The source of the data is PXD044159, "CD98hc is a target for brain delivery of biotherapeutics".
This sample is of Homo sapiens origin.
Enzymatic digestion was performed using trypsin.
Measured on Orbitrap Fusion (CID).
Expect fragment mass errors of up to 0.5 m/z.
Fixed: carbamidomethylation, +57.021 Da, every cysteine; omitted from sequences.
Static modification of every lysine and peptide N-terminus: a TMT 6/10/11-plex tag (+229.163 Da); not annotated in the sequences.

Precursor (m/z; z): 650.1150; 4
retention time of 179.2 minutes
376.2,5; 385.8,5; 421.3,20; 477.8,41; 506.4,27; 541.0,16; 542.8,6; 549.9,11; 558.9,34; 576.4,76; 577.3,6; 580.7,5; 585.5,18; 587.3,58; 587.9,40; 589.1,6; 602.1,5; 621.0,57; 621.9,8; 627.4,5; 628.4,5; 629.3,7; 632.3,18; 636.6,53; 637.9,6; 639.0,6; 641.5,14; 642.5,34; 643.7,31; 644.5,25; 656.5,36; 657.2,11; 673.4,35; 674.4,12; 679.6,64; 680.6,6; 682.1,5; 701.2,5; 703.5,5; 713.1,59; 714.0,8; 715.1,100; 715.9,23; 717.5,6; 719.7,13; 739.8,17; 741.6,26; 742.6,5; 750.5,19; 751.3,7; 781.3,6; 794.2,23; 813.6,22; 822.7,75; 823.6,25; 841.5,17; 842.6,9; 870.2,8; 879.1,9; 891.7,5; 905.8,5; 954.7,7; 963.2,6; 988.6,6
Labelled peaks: 558.9 -> y9(2+), 587.3 -> y10(2+), 621.0 -> b11(2+), 642.5 -> y19(3+), 656.5 -> b12(2+), 673.4 -> b4, 674.4 -> b4 isotope, 679.6 -> y12(2+), 713.1 -> b13(2+), 715.1 -> y13(2+), 717.5 -> y6, 741.6 -> b14(2+), 750.5 -> y14(2+), 794.2 -> y15(2+), 822.7 -> y16(2+), 841.5 -> b6, 842.6 -> b6 isotope, 870.2 -> y17-H2O(2+), 879.1 -> y17(2+), 891.7 -> b16(2+), 963.2 -> y19(2+)
Call: VSWAPALGSAAALGYHVQFGPLR
How sure: 90%
Modifications: only the fixed ones; Elemental formula: C119[13C]4H186N31[15N]O30; Calculated monoisotopic mass: 2596.4117 Da; Error: +7.4 ppm; Intensity explained: 52%; Cleavages seen: 12 of 22; Neutral mass: 2596.431 Da